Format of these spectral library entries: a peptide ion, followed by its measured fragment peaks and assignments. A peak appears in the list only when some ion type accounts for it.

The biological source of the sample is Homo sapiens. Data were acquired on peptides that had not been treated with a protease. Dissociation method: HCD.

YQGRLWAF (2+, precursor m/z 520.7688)
120.081(195) = imm F;
136.076(999) = imm Y;
159.092(212) = imm W;
166.086(253) = y1;
237.123(28) = y2;
258.124(51) = int(WA);
292.129(44) = b2;
505.255(73) = b4;
749.411(315) = y6;
860.445(152) = y7-NH3;
877.465(217) = y7
Est. probability: 99%